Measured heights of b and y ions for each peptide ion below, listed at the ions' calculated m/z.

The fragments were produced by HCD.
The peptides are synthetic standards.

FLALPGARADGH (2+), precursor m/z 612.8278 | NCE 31
(156.077, 10) (y1)
(213.098, 3) (y2)
(261.160, 40) (b2)
(332.197, 65) (b3)
(390.691, 24) (y8++)
(445.281, 3) (b4)
(447.233, 8) (y9++)
(482.752, 4) (y10++)
(539.294, 2) (y11++)
(626.300, 1) (y6)
(683.322, 5) (y7)
(780.375, 100) (y8)
(893.459, 9) (y9)
(964.496, 19) (y10)
(1012.557, 2) (b10)
(1069.579, 1) (b11)

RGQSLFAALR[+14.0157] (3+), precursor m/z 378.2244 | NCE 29
(171.598, 1) (b3++)
(189.135, 25) (y1)
(214.130, 4) (b2)
(215.114, 2) (b4++)
(302.219, 14) (y2)
(342.188, 15) (b3)
(373.256, 51) (y3)
(429.220, 100) (b4)
(444.293, 87) (y4)
(542.305, 64) (b5)
(591.361, 81) (y5)
(689.373, 13) (b6)
(760.410, 1) (b7)

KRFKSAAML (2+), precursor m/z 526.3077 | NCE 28
(132.102, 3) (y1)
(263.142, 14) (y2)
(285.203, 1) (b2)
(334.180, 1) (y3)
(359.722, 2) (b6++)
(395.240, 20) (b7++)
(460.760, 100) (b8++)
(462.260, 1) (y8++)
(560.367, 5) (b4)
(647.399, 1) (b5)
(718.436, 8) (b6)
(767.412, 1) (y7)
(789.473, 23) (b7)
(920.513, 4) (b8)

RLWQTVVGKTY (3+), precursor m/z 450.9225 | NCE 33
(182.081, 45) (y1)
(228.640, 11) (b3++)
(270.192, 52) (b2)
(283.129, 35) (y2)
(284.160, 10) (y5++)
(292.669, 14) (b4++)
(343.193, 12) (b5++)
(411.224, 26) (y3)
(456.272, 84) (b3)
(468.245, 74) (y4)
(567.314, 98) (y5)
(584.330, 92) (b4)
(585.343, 32) (b10++)
(666.382, 12) (y6)
(685.378, 100) (b5)
(767.430, 12) (y7)
(784.446, 21) (b6)

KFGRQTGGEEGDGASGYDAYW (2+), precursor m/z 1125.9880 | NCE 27
(205.097, 7) (y1)
(276.171, 3) (b2)
(368.160, 19) (y2)
(439.198, 1) (y3)
(489.293, 3) (b4)
(554.225, 1) (y4)
(617.352, 4) (b5)
(631.792, 2) (b12++)
(695.821, 5) (b14++)
(717.288, 1) (y5)
(718.399, 5) (b6)
(739.337, 5) (b15++)
(767.848, 6) (b16++)
(774.309, 2) (y6)
(775.421, 3) (b7)
(832.442, 2) (b8)
(849.379, 16) (b17++)
(861.341, 5) (y7)
(906.893, 91) (b18++)
(942.411, 74) (b19++)
(959.896, 2) (y18++)
(961.485, 9) (b9)
(988.406, 4) (y19++)
(989.400, 9) (y9)
(1023.943, 100) (b20++)
(1061.940, 4) (y20++)
(1090.528, 12) (b10)
(1147.549, 3) (b11)
(1161.448, 2) (y11)
(1262.576, 20) (b12)
(1319.597, 2) (b13)
(1390.635, 5) (b14)

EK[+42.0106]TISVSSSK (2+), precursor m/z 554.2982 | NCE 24
(147.113, 2) (y1)
(234.145, 5) (y2)
(300.155, 23) (b2)
(301.163, 2) (b5++)
(321.177, 10) (y3)
(401.203, 7) (b3)
(404.724, 2) (y8++)
(408.209, 40) (y4)
(489.777, 7) (y9++)
(507.277, 18) (y5)
(514.287, 1) (b4)
(594.309, 100) (y6)
(707.393, 37) (y7)
(808.441, 96) (y8)

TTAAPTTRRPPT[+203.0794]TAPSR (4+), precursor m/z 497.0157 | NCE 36
(175.119, 3) (y1)
(203.103, 6) (b2)
(359.204, 1) (y3)
(515.264, 1) (y8++)
(527.294, 6) (b10++)
(547.629, 11) (y13+++)
(571.308, 17) (y14+++)
(593.315, 1) (y9++)
(594.987, 100) (y15+++)
(628.669, 38) (y16+++)
(813.926, 2) (b14++)
(1029.521, 1) (y8)

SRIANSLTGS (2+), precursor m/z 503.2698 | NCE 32
(106.050, 27) (y1)
(163.071, 38) (y2)
(244.140, 8) (b2)
(264.119, 24) (y3)
(315.172, 9) (b6++)
(422.238, 22) (b8++)
(428.262, 8) (b4)
(542.305, 25) (b5)
(629.337, 97) (b6)
(742.421, 100) (b7)
(762.399, 11) (y8)
(843.468, 45) (b8)
(900.490, 11) (b9)

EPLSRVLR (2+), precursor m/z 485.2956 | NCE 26
(175.119, 11) (y1)
(288.203, 2) (y2)
(372.248, 2) (y6++)
(387.271, 3) (y3)
(420.774, 100) (y7++)
(795.472, 8) (b7)

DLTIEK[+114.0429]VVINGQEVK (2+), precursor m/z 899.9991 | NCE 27
(147.113, 12) (y1)
(229.118, 19) (b2)
(246.181, 13) (y2)
(330.166, 42) (b3)
(375.224, 7) (y3)
(443.250, 12) (b4)
(503.282, 5) (y4)
(560.304, 26) (y5)
(572.293, 18) (b5)
(614.356, 13) (y10++)
(674.347, 65) (y6)
(678.878, 19) (y11++)
(735.420, 26) (y12++)
(785.944, 30) (y13++)
(787.431, 76) (y7)
(814.430, 26) (b6)
(842.486, 5) (y14++)
(886.499, 100) (y8)
(913.499, 25) (b7)
(985.568, 90) (y9)
(1012.567, 17) (b8)
(1125.651, 15) (b9)
(1227.706, 47) (y10)
(1356.748, 67) (y11)
(1469.832, 12) (y12)
(1553.817, 6) (b13)

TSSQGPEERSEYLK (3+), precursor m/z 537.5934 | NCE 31
(147.113, 16) (y1)
(189.087, 25) (b2)
(260.197, 7) (y2)
(423.260, 4) (y3)
(462.743, 8) (y7++)
(575.791, 19) (y9++)
(604.301, 76) (y10++)
(668.331, 18) (y11++)
(711.847, 100) (y12++)
(755.363, 33) (y13++)
(795.436, 2) (y6)
(924.479, 1) (y7)
(1150.574, 2) (y9)
(1207.595, 6) (y10)

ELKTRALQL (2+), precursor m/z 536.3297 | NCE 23
(132.102, 7) (y1)
(243.134, 29) (b2)
(260.160, 35) (y2)
(371.229, 4) (b3)
(406.753, 8) (b7++)
(415.266, 79) (y7++)
(470.782, 100) (b8++)
(471.808, 98) (y8++)
(600.383, 20) (y5)
(628.378, 6) (b5)
(699.415, 11) (b6)
(701.430, 65) (y6)
(812.499, 43) (b7)
(829.525, 54) (y7)
(940.557, 7) (b8)